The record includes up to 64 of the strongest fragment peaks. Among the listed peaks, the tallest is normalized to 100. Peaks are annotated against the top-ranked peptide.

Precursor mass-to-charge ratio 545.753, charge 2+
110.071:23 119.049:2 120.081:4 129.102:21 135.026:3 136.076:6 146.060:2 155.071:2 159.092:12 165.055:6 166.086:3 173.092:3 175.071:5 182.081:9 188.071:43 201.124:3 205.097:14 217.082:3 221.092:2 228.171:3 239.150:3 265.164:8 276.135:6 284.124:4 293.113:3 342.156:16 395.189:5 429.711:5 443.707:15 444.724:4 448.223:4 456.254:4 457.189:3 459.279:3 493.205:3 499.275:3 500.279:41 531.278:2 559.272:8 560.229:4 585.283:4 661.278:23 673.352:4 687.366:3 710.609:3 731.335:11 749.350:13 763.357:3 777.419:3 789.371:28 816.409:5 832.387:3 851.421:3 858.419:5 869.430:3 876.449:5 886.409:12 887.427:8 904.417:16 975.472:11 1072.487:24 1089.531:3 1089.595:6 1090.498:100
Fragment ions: Imm-H (110.07), Imm-W (159.09), a2 (175.07), y1 (205.10), b3-H2O (284.12), y2 (342.16), y6 2+ (395.19), b8 2+ (443.71), y7 2+ (444.72), int KTSM (448.22), int TSMH (457.19), b5 (531.28), y4 (560.23), y5 (661.28), b7-H2O (731.34), b7 (749.35), y6 (789.37), a8 (858.42), b8 (886.41), y8 (975.47), precursor (1090.50)
First choice: DSVKTSMHW
Reliability: secure
Molecular formula: C47H71N13O15S | Matched intensity: 52% | Backbone bonds with an ion: 7 of 8 | Source protein: DnaJ homolog subfamily C member 12 (DNAJC12, Q9UKB3) | Position in protein: 95-103 | Order not fixed by the main ion series: S6-M7

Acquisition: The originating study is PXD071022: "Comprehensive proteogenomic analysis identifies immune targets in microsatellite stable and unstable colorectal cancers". The sample originates from Homo sapiens. The sample: material: primary tumor tissue (large intestine); clinical group: colorectal adenocarcinoma; extract: HLA class I peptides (W6/32 immunoprecipitation). Data were acquired on peptides that had not been treated with a protease. The instrument used was Orbitrap Ascend.